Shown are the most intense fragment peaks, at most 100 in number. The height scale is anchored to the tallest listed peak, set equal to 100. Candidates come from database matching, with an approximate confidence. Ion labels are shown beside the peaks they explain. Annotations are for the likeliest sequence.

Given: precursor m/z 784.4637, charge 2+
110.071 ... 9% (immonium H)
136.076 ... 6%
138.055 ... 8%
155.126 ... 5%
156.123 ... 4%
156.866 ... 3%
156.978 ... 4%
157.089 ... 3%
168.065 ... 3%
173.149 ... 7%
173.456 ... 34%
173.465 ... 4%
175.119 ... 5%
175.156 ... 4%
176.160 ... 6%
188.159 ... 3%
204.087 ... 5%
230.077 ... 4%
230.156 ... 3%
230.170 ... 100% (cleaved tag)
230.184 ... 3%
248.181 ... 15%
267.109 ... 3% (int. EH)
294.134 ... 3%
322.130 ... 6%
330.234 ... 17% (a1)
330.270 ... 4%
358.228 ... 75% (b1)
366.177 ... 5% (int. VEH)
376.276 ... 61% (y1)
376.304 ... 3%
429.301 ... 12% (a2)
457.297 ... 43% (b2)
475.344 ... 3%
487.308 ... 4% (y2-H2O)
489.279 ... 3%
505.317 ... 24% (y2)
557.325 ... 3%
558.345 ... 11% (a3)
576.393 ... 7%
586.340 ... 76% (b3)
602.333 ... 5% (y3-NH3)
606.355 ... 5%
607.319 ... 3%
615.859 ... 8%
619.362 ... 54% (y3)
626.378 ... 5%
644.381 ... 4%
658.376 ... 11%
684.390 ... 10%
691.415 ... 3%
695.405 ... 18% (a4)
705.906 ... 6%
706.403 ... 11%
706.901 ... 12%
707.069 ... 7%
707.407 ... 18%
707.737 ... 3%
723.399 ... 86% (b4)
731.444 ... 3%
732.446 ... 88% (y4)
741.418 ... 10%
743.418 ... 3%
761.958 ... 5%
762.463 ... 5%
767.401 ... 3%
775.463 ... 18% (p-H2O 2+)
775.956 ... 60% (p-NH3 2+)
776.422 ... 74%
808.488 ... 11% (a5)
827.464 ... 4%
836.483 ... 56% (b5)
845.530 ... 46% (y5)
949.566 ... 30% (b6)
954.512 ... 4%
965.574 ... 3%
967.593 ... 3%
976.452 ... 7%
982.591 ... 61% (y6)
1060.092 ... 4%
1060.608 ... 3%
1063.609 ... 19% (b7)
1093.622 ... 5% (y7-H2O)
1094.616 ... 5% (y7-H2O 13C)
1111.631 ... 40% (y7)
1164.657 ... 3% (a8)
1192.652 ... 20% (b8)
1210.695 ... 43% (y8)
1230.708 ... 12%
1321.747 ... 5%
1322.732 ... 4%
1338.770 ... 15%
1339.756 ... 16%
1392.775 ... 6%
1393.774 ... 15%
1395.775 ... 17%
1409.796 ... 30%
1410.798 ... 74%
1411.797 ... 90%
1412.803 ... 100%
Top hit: (+229.16)-QVEHILNEK(+229.16) - high, 99%
Chemical formula: C64[13C]8H120N16[15N]2O20 | Theoretical neutral mass: 1566.9135 Da | Precursor mass error: -0.4 ppm | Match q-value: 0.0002 | From protein: cAMP-dependent protein kinase catalytic subunit gamma (PRKACG, P22612) | Position in protein: 85-93

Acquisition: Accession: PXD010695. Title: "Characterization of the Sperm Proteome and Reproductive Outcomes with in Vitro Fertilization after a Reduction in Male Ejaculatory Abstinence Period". The biological source of the sample is Homo sapiens. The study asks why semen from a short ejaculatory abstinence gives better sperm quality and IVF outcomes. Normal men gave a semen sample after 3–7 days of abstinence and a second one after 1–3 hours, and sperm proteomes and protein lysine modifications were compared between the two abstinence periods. enzyme=trypsin. Acquired on Orbitrap Fusion with HCD.